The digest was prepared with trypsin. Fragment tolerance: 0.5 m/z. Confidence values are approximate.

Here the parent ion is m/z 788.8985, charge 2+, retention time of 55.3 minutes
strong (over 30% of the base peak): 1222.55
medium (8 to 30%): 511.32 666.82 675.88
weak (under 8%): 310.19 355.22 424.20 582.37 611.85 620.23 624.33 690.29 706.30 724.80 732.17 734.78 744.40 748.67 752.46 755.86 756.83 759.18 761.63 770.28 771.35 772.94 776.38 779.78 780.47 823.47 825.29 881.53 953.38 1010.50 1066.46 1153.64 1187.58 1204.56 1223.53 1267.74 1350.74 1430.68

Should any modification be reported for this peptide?
The answer is no.

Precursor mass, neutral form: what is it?
Using (m/z − 1.00728) × 2, the mass is 1575.782 Da.

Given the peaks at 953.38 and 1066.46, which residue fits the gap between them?
A difference of 113.08 is observed; it matches leucine or isoleucine (L/I), residue mass 113.08.

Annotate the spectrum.
310.19,y2 +YK
511.32,y4 +SN
624.33,y5 +L
752.46,y6 +Q
881.53,y7 +E
1222.55,y10 +PDE
675.88,y11(2+) +Q
355.22,b3 +LLQ
825.29,b7
953.38,b8 +Q
1066.46,b9 +L
1430.68,b12 +SNY
666.82,y11-18(2+)
779.78,precursor-18(2+)
1223.53,y10 isotope

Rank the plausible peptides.
LLQPDEEQLSNYK (very strong, 99%)

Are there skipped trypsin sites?
The peptide contains none.